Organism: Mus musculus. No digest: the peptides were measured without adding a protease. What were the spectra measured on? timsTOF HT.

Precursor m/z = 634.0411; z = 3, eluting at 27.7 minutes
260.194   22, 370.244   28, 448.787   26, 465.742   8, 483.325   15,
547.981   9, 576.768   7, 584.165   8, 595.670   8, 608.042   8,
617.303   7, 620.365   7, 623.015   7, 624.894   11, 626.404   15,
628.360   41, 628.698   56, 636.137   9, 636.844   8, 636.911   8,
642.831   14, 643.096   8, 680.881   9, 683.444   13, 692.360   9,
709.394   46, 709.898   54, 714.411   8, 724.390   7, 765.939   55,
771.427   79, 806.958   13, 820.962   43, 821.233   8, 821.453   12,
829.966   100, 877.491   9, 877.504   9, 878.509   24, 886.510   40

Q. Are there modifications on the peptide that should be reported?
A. No reportable modification.

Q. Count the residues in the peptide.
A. 17 residues in total.

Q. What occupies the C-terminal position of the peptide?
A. K = lysine.

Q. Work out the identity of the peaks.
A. [(260.19, "y2"), (683.44, "y6"), (448.79, "y8 2+"), (680.88, "y12 2+"), (709.39, "y13 2+"), (765.94, "y14 2+"), (829.97, "y15 2+"), (886.51, "y16 2+"), (370.24, "b3"), (483.33, "b4"), (714.41, "b13 2+"), (771.43, "b14 2+"), (820.96, "b15 2+"), (877.50, "b16 2+"), (821.45, "y15-NH3 2+"), (628.36, "precursor-NH3 3+"), (628.70, "precursor-NH3 3+ isotope"), (709.90, "y13 2+ isotope")]

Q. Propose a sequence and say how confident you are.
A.
- KIQIGSTFEGRPINVLK | high

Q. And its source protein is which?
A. Carboxypeptidase A1 (Cpa1, Q7TPZ8), residues 145 to 161.

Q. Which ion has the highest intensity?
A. The ion y15 2+ accounts for m/z 829.966: the last 15 residues (QIGSTFEGRPINVLK), charge 2+.